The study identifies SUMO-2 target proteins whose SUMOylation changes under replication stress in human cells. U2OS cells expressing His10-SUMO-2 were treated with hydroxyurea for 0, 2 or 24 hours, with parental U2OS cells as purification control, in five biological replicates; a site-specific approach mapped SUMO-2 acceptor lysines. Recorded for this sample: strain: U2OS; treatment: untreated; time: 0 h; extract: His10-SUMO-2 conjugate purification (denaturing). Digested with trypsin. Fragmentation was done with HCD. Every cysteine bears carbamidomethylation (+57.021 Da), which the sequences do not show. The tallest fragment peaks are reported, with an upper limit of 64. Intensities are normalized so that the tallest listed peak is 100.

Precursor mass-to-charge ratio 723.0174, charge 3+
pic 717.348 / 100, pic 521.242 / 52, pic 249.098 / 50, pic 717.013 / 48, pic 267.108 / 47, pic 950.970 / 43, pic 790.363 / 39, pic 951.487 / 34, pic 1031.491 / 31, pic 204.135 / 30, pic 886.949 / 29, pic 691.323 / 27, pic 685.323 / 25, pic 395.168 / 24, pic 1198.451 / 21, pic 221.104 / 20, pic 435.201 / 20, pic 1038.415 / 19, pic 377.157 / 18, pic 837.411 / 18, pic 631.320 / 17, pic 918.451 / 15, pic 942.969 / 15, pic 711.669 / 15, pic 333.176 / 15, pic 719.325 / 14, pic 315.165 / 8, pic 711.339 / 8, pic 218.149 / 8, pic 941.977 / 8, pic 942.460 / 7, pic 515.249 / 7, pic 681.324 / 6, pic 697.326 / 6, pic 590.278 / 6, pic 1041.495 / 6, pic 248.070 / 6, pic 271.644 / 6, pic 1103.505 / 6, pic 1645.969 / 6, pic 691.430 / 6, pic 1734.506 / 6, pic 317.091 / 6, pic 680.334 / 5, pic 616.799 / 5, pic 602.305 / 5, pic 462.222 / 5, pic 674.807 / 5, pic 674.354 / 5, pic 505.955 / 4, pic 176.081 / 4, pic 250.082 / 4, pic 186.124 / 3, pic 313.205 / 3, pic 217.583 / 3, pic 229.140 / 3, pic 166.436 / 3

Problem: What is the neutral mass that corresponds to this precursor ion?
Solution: The m/z less the proton mass (1.00728), all multiplied by 3, is 2166.030 Da.

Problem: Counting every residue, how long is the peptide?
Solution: Peptide length = 18 residues.

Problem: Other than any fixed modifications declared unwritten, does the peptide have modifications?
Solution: No, none to report.

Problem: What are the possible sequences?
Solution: EHQVVRNEEQKAEQEEGK
Conf.: 0.99

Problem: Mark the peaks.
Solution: y2 +GK at 204.135; y3 +E at 333.176; y4 +E at 462.222; y5 +Q at 590.278; y6 +E at 719.325; y7 +A at 790.363; y8 +K at 918.451; y14²⁺ at 837.411; y15²⁺ +V at 886.949; y16²⁺ +Q at 950.970; b2 +EH at 267.108; b3 +Q at 395.168; y2-H2O at 186.124; y3-H2O at 315.165; y9-NH3²⁺ at 515.249; y16-H2O²⁺ at 941.977; y16-NH3²⁺ at 942.460; b2-H2O at 249.098; b3-H2O at 377.157; b9-H2O at 1103.505; b11-H2O²⁺ at 680.334; precursor-H2O³⁺ at 717.013; precursor-NH3³⁺ at 717.348; y16-NH3²⁺+i at 942.969

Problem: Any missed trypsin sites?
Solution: The enzyme failed to cut after R6 and K11, giving a count of 2.

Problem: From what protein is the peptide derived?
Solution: Pinin (PNN, Q9H307), residues 294 to 311.

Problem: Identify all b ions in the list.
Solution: b2 and b3.

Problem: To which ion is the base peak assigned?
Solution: The ion at m/z 717.348 is precursor-NH3³⁺, corresponding to the whole peptide after loss of ammonia.